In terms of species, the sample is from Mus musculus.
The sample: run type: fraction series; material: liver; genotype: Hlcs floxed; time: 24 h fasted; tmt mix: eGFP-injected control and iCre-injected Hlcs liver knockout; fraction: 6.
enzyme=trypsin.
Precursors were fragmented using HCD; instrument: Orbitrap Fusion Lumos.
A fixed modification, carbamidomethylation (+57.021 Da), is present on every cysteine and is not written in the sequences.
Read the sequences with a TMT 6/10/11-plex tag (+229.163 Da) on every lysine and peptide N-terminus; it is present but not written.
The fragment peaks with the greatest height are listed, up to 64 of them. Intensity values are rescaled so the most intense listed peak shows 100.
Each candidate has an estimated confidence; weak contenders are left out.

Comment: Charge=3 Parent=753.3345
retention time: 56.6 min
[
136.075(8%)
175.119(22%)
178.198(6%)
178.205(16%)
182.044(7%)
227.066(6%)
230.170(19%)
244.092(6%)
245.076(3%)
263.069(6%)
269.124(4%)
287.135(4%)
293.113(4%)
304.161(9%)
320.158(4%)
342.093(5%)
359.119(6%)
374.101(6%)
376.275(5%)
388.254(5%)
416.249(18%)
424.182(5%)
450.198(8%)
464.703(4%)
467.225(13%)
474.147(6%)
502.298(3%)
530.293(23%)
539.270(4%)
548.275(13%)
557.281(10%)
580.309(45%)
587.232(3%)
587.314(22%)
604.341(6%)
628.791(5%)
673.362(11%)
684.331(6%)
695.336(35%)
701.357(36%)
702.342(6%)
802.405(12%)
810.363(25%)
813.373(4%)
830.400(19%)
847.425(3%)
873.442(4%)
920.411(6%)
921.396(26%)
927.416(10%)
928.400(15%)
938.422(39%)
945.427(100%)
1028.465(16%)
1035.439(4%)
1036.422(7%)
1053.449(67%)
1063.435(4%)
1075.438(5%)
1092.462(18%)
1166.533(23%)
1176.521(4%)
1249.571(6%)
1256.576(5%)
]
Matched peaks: 175.12 y1 +R, 304.16 y2 +E, 467.23 y3 +Y, 580.31 y4 +L, 695.34 y5 +D, 810.36 y6 +D, 938.42 y7 +Q, 1053.45 y8 +D, 1166.53 y9 +I, 416.25 b1 +W, 530.29 b2 +N, 587.31 b3 +G, 701.36 b4 +N, 830.40 b5 +E, 945.43 b6 +D, 1092.46 b7 +M(ox), 287.14 y2-NH3, 450.20 y3-NH3, 920.41 y7-H2O, 921.40 y7-NH3, 1035.44 y8-H2O, 1036.42 y8-NH3, 1249.57 y10-CH4SO, 684.33 b4-NH3, 813.37 b5-NH3, 927.42 b6-H2O, 928.40 b6-NH3, 1028.47 b7-CH4SO, 1075.44 b7-NH3, 1256.58 b9-CH4SO, 388.25 a1, 502.30 a2, 673.36 a4, 802.41 a5, 227.07 internal ED-H2O, 244.09 internal NE, 245.08 internal ED, 263.07 internal DM(ox), 293.11 internal YE, 359.12 internal NED, 474.15 internal DQDD, 136.08 Y immonium, 230.17 tag ion
Call: WNGNEDM(ox)IDQDDLYER
Estimated confidence: 0.99
Molecular formula: C92[13C]4H141N24[15N]O36S; Precursor error: +0.9 ppm; Matched intensity: 85%; Bond coverage: 15 of 15; From protein: Prenylcysteine oxidase 1 (Pcyox1, Q9CQF9); Location: 485-500; Order not shown by the fragments: none